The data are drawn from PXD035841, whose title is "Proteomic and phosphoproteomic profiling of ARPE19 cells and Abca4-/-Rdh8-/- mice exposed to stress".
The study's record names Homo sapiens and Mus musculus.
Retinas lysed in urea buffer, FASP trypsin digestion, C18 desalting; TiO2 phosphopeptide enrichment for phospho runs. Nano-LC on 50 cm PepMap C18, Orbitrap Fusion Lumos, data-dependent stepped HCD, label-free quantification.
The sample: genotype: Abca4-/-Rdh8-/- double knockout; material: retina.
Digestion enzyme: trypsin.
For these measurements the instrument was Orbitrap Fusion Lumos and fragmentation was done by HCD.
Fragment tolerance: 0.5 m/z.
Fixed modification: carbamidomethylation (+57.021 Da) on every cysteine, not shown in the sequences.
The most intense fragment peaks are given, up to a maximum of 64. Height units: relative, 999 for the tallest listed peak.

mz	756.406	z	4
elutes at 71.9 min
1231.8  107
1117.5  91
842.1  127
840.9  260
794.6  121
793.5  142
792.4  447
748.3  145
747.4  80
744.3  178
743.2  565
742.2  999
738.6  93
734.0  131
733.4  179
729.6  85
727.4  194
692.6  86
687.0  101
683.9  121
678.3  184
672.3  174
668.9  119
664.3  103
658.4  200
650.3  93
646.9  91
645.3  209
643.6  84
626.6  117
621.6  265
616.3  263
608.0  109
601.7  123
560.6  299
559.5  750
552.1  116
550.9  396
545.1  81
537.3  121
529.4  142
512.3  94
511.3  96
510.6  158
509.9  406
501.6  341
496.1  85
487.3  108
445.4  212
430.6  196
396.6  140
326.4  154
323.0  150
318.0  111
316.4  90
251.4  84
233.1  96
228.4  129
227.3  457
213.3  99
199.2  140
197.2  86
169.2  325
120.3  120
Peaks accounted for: [(727.4, "y8"), (742.2, "y15++"), (668.9, "y20+++"), (678.3, "b7"), (792.4, "b8"), (445.4, "b9++"), (509.9, "b10++"), (1117.5, "b11"), (559.5, "b11++"), (672.3, "b13++"), (233.1, "b2-H2O"), (120.3, "imm F"), (793.5, "b8 13C")]
Sequences that fit:
  HIADLAGNPEVILPVPAFNVINGGSHAGNK selected as M+1 (75%)
Neutral mass: 3021.595 Da (M+1 peak)